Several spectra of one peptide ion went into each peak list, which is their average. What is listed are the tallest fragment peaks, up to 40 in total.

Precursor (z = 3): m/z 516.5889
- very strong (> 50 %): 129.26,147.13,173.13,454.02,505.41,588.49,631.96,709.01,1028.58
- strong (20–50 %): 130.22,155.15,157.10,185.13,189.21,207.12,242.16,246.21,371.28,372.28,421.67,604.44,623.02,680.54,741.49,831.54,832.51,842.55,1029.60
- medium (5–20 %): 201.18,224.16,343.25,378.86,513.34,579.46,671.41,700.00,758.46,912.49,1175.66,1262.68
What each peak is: 147.13: y1 +K; 246.21: y2 +V; 505.41: y5 +STA; 604.44: y6 +V; 741.49: y7 +H; 371.28: y7++; 842.55: y8 +T; 1028.58: y10 +GE; 1175.66: y11 +F; 588.49: y11++; 1262.68: y12 +S; 631.96: y12++; 680.54: y13++ +P; 454.02: y13+++; 709.01: y14++ +G; 189.21: b2 +MG; 129.26: y1-H2O; 579.46: y11-H2O++; 623.02: y12-H2O++; 671.41: y13-H2O++; 700.00: y14-H2O++; 513.34: b10-H2O++; 421.67: y8++ or y12+++; 1029.60: y10 isotope
Plausible peptides:
- MGPSFGETHVSTAVK	99%
Molecular formula: C67H106N18O22S | Calculated mass: 1546.7450 Da | Bonds covered: 11 of 14

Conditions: Source organism: Zea mays. Acquired with HCD fragmentation. Fragment masses are of low resolution, good to about 0.5 m/z.